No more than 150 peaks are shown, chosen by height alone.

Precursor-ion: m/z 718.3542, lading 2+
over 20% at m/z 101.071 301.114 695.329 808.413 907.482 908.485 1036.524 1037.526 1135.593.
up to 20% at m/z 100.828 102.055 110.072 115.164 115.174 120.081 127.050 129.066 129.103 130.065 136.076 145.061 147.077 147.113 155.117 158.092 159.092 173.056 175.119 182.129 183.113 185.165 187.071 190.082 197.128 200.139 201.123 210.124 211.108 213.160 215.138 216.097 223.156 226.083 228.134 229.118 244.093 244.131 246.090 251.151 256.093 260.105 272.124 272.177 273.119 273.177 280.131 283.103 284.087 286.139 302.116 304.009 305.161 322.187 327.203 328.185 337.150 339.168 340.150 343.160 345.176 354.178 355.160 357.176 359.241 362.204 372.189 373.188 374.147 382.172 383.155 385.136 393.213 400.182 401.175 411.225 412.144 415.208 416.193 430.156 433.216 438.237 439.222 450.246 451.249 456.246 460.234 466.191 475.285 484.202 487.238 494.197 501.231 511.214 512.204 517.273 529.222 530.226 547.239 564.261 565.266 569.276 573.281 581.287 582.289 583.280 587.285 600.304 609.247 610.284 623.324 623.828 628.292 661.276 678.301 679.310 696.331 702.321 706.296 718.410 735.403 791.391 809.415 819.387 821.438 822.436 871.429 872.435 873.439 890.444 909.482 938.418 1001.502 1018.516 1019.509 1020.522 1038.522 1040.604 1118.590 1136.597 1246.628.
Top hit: GDQVEVINMQFR - very strong
Error: +0.9 ppm | Explained intensity: 78% | Backbone bonds with an ion: 10 of 11 | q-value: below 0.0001 | Source protein: Flagellar M-ring protein (fliF, A0AAI8ML49) | Neutral mass: 1434.694 Da | Residues the ladder does not order: G1-D2
Annotated peaks: imm. Q at 101.071, imm. E at 102.055, imm. F at 120.081, a2 at 145.061, y1-17 at 158.092, b2 at 173.056, y1 at 175.119, internal VI-28 at 185.165, internal QV-28 at 200.139, internal VE-28 at 201.123, internal VE-18 at 211.108, internal VI at 213.160, internal DQ-28 at 216.097, internal QV at 228.134, internal VE at 229.118, internal DQ at 244.093, internal NM at 246.090, internal MQ at 260.105, a3 at 273.119, b3-18 at 283.103, b3-17 at 284.087, b3 at 301.114, b3 isotope at 302.116, y2-17 at 305.161, y2 at 322.187, internal VIN at 327.203, internal VEV at 328.185, internal QVE-18 at 339.168, internal DQV at 343.160, internal QVE at 357.176, a4 at 372.189, internal NMQ at 374.147, b4-18 at 382.172, b4-17 at 383.155, b4 at 400.182, y3-17 at 433.216, y3 at 450.246, y3 isotope at 451.249, internal QVEV at 456.246, a5 at 501.231, b5-18 at 511.214, b5-17 at 512.204, b5 at 529.222, b5 isotope at 530.226, y4-17 at 564.261, y4-17 isotope at 565.266, y4 at 581.287, y4 isotope at 582.289, b6-18 at 610.284, y10-18(2+) at 623.324, y10-18(2+) isotope at 623.828, b6 at 628.292, y5-17 at 678.301, y5-17 isotope at 679.310, y5 at 695.329, y5 isotope at 696.331, y6-17 at 791.391, y6 at 808.413, y6 isotope at 809.415, y7 at 907.482, y7 isotope at 908.485, y7 2nd isotope at 909.482, y8-18 at 1018.516, y8 at 1036.524, y8 isotope at 1037.526, y8 2nd isotope at 1038.522, y9 at 1135.593, y9 isotope at 1136.597, y10-17 at 1246.628

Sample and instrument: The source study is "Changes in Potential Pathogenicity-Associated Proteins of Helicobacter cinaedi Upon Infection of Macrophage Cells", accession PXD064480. The sample was sourced from Helicobacter cinaedi CCUG 18818 = ATCC BAA-847. Sample conditions: strain: ATCC BAA-847. Enzyme: trypsin. These spectra were measured on Q Exactive HF.